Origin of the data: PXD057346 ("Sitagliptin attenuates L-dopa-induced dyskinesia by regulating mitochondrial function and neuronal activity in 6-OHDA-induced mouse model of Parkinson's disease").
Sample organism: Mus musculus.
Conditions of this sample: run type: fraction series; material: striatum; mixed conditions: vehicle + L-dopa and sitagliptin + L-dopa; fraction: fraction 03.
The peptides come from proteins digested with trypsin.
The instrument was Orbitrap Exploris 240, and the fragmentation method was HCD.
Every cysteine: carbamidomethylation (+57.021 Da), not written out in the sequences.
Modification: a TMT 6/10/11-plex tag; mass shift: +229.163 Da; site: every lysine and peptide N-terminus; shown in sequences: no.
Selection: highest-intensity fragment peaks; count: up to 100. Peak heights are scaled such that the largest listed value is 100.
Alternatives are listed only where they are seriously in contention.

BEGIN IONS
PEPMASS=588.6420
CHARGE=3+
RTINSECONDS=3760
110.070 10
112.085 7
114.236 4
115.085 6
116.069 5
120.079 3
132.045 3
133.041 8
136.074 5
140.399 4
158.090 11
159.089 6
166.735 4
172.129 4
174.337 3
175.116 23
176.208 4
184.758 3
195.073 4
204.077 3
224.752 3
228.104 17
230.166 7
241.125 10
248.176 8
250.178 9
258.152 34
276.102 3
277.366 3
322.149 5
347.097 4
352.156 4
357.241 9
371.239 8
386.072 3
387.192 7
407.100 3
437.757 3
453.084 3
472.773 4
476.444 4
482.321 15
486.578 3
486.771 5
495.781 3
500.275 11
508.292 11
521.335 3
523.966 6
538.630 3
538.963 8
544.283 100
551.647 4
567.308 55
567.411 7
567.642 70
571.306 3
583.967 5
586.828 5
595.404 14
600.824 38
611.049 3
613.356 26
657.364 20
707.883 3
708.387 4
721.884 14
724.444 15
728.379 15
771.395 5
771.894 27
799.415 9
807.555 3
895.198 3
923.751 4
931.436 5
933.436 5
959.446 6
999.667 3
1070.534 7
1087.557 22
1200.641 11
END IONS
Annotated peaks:
175.116 y1 +R
322.149 y2 +M[Oxidation]
250.178 b2++ +LR
371.239 b4++ +LE
486.771 b6++ +CA
1087.557 b7 +D
544.283 b7++
1200.641 b8 +L
600.824 b8++
657.364 b9++ +L
721.884 b10++ +E
158.090 y1-NH3
258.152 y2-CH4SO
387.192 y3-CH4SO
500.275 y4-CH4SO
613.356 y5-CH4SO
728.379 y6-CH4SO
799.415 y7-CH4SO
959.446 y8-CH4SO
482.321 b2-NH3
595.404 b3-NH3
724.444 b4-NH3
1070.534 b7-NH3
567.308 precursor-CH4SO+++
347.097 CAD internal
112.085 immonium R-NH3
133.041 immonium C(cam)
230.166 whole tag
567.642 precursor-CH4SO+++ isotope
Possible identities:
  LRLECADLLEM[Oxidation]R 0.99
Formula: C71[13C]4H131N20[15N]O23S2
Theoretical neutral mass: 1762.9273 Da
Precursor error: -13.1 ppm
Bonds covered: 8 of 11
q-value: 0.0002
From protein: Aspartate--tRNA ligase, mitochondrial (Dars2, Q8BIP0)
Protein positions: 454-465
Organism: Mus musculus
Precursor neutral mass: 1762.904 Da